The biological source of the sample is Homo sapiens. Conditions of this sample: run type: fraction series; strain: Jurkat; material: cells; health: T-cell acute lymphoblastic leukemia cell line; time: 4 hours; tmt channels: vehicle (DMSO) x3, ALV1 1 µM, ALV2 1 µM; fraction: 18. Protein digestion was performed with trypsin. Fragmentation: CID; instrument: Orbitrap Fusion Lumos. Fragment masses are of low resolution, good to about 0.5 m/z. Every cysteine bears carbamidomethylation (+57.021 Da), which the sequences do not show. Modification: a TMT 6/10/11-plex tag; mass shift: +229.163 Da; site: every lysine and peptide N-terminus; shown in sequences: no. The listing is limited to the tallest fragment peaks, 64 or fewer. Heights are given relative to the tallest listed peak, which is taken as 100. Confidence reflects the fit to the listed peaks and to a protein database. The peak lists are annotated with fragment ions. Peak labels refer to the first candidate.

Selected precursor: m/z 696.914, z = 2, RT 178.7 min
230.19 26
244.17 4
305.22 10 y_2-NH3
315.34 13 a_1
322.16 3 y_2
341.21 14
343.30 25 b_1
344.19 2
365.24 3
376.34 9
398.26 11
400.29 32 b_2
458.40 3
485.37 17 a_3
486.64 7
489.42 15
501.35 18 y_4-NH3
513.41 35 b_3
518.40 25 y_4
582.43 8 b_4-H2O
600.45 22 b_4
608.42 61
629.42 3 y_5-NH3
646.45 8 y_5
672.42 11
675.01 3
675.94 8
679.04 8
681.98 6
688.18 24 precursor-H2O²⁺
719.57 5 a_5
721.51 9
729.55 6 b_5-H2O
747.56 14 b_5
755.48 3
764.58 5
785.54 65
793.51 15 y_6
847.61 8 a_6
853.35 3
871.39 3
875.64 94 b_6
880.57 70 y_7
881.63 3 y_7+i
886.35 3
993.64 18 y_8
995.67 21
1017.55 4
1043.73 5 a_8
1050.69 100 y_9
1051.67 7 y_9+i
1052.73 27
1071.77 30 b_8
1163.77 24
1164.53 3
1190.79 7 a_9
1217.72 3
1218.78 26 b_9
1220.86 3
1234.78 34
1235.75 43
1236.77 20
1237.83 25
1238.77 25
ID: LGISFQPVFR
Est. probability: 99%
Other possibilities: nothing close
Modifications: only the fixed ones
Elemental formula: C64[13C]4H106N15[15N]O15
Calculated mass: 1391.8128 Da
Share of listed intensity explained: 56%
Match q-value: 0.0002
Protein match: Kinetochore-associated protein 1 (KNTC1, P50748)
Location: 1414-1423
Observed mass: 1391.813 Da
Residues whose order the peaks leave open: P7-V8